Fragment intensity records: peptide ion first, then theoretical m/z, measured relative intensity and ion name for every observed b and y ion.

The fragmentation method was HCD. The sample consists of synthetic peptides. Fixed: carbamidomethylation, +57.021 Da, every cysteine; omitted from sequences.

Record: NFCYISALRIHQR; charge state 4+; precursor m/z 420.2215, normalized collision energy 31
mz 175.12 I 7 assignment y1
mz 262.12 I 4 assignment b2
mz 303.18 I 3 assignment y2
mz 327.53 I 4 assignment y8(3+)
mz 355.21 I 2 assignment y5(2+)
mz 411.76 I 10 assignment y6(2+)
mz 422.15 I 7 assignment b3
mz 440.24 I 3 assignment y3
mz 447.28 I 20 assignment y7(2+)
mz 490.79 I 100 assignment y8(2+)
mz 547.33 I 32 assignment y9(2+)
mz 553.32 I 3 assignment y4
mz 628.86 I 17 assignment y10(2+)
mz 708.88 I 3 assignment y11(2+)

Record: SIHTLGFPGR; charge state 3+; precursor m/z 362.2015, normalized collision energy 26
mz 165.10 I 39 assignment y3(2+)
mz 175.12 I 15 assignment y1
mz 232.14 I 19 assignment y2
mz 238.63 I 2 assignment y4(2+)
mz 329.19 I 100 assignment y3
mz 338.18 I 7 assignment b3
mz 439.23 I 8 assignment b4
mz 476.26 I 3 assignment y4
mz 533.28 I 6 assignment y5
mz 552.31 I 2 assignment b5
mz 609.34 I 22 assignment b6

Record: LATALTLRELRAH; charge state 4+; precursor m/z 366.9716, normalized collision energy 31
mz 156.08 I 28 assignment y1
mz 185.13 I 12 assignment b2
mz 227.11 I 5 assignment y2
mz 248.65 I 4 assignment y4(2+)
mz 286.18 I 3 assignment b3
mz 370.22 I 3 assignment y9(3+)
mz 383.21 I 2 assignment y3
mz 447.77 I 8 assignment y7(2+)
mz 496.30 I 5 assignment y4
mz 498.29 I 50 assignment y8(2+)
mz 554.83 I 90 assignment y9(2+)
mz 590.35 I 100 assignment y10(2+)
mz 625.34 I 3 assignment y5
mz 640.88 I 28 assignment y11(2+)

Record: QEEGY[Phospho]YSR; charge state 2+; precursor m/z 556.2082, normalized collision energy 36
mz 175.12 I 32 assignment y1
mz 258.11 I 7 assignment b2
mz 262.15 I 45 assignment y2
mz 363.14 I 15 assignment y5(2+)
mz 425.21 I 66 assignment y3
mz 668.24 I 30 assignment y4
mz 725.27 I 100 assignment y5
mz 854.31 I 28 assignment y6
mz 983.35 I 7 assignment y7

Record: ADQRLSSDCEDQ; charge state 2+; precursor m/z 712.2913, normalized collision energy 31
mz 147.08 I 100 assignment y1
mz 187.07 I 9 assignment b2
mz 262.10 I 90 assignment y2
mz 391.15 I 13 assignment y3
mz 471.23 I 32 assignment b4
mz 517.22 I 9 assignment b9(2+)
mz 551.18 I 13 assignment y4
mz 584.32 I 36 assignment b5
mz 639.26 I 11 assignment b11(2+)
mz 671.35 I 63 assignment b6
mz 758.38 I 17 assignment b7
mz 873.41 I 85 assignment b8
mz 1033.44 I 33 assignment b9
mz 1109.45 I 8 assignment y9
mz 1162.48 I 87 assignment b10
mz 1277.51 I 95 assignment b11

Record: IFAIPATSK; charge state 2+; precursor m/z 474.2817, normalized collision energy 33
mz 147.11 I 3 assignment y1
mz 234.14 I 4 assignment y2
mz 261.16 I 30 assignment b2
mz 332.20 I 19 assignment b3
mz 335.19 I 12 assignment y3
mz 406.23 I 3 assignment y4
mz 503.28 I 100 assignment y5
mz 616.37 I 12 assignment y6
mz 687.40 I 42 assignment y7
mz 834.47 I 17 assignment y8

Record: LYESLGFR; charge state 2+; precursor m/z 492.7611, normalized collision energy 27
mz 175.12 I 3 assignment y1
mz 277.15 I 23 assignment b2
mz 322.19 I 1 assignment y2
mz 379.21 I 13 assignment y3
mz 406.20 I 3 assignment b3
mz 436.22 I 2 assignment y7(2+)
mz 492.29 I 28 assignment y4
mz 579.32 I 35 assignment y5
mz 708.37 I 100 assignment y6
mz 871.43 I 30 assignment y7

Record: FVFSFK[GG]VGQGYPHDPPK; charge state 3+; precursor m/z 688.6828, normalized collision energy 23
mz 147.11 I 2 assignment y1
mz 244.17 I 3 assignment y2
mz 247.14 I 30 assignment b2
mz 341.22 I 58 assignment y3
mz 345.68 I 2 assignment y6(2+)
mz 394.21 I 5 assignment b3
mz 455.72 I 1 assignment y8(2+)
mz 456.25 I 1 assignment y4
mz 481.24 I 2 assignment b4
mz 548.26 I 5 assignment y10(2+)
mz 597.80 I 5 assignment y11(2+)
mz 690.36 I 14 assignment y6
mz 718.87 I 10 assignment y12(2+)
mz 792.40 I 13 assignment y13(2+)
mz 835.92 I 27 assignment y14(2+)
mz 853.42 I 3 assignment y7
mz 862.41 I 51 assignment b14(2+)
mz 870.45 I 3 assignment b6
mz 909.45 I 100 assignment y15(2+)
mz 910.44 I 20 assignment y8
mz 958.99 I 5 assignment y16(2+)
mz 959.47 I 5 assignment b16(2+)
mz 969.52 I 4 assignment b7
mz 1026.54 I 2 assignment b8
mz 1095.52 I 6 assignment y10
mz 1154.60 I 1 assignment b9
mz 1194.59 I 3 assignment y11
mz 1374.68 I 2 assignment b11

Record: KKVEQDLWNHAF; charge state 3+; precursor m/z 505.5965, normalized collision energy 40
mz 129.10 I 68 assignment b2(2+)
mz 166.09 I 43 assignment y1
mz 237.12 I 14 assignment y2
mz 243.16 I 11 assignment b4(2+)
mz 257.20 I 20 assignment b2
mz 307.19 I 2 assignment b5(2+)
mz 356.27 I 19 assignment b3
mz 364.70 I 21 assignment b6(2+)
mz 374.18 I 100 assignment y3
mz 394.20 I 6 assignment y6(2+)
mz 485.31 I 17 assignment b4
mz 488.23 I 42 assignment y4
mz 514.28 I 3 assignment b8(2+)
mz 613.37 I 13 assignment b5
mz 674.30 I 34 assignment y5
mz 728.39 I 39 assignment b6
mz 787.39 I 6 assignment y6
mz 841.48 I 10 assignment b7
mz 902.42 I 4 assignment y7
mz 1141.60 I 3 assignment b9

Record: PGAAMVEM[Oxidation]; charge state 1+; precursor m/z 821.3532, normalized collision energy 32
mz 155.08 I 17 assignment b2
mz 166.05 I 29 assignment y1
mz 226.12 I 40 assignment b3
mz 295.10 I 17 assignment y2
mz 297.16 I 96 assignment b4
mz 428.20 I 100 assignment b5
mz 527.26 I 46 assignment b6
mz 656.31 I 38 assignment b7

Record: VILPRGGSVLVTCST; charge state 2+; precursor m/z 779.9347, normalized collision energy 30
mz 120.07 I 5 assignment y1
mz 207.10 I 15 assignment y2
mz 213.16 I 49 assignment b2
mz 326.24 I 9 assignment b3
mz 367.13 I 41 assignment y3
mz 390.74 I 4 assignment b8(2+)
mz 440.27 I 19 assignment b9(2+)
mz 468.18 I 35 assignment y4
mz 496.82 I 29 assignment b10(2+)
mz 546.35 I 13 assignment b11(2+)
mz 567.24 I 7 assignment y5
mz 579.40 I 4 assignment b5
mz 596.87 I 14 assignment b12(2+)
mz 617.32 I 3 assignment y12(2+)
mz 673.86 I 1 assignment y13(2+)
mz 676.89 I 2 assignment b13(2+)
mz 680.33 I 2 assignment y6
mz 693.44 I 2 assignment b7
mz 720.41 I 6 assignment b14(2+)
mz 879.54 I 49 assignment b9
mz 992.63 I 80 assignment b10
mz 1091.69 I 100 assignment b11
mz 1136.57 I 1 assignment y11
mz 1192.74 I 40 assignment b12
mz 1233.63 I 29 assignment y12
mz 1346.71 I 11 assignment y13
mz 1352.77 I 8 assignment b13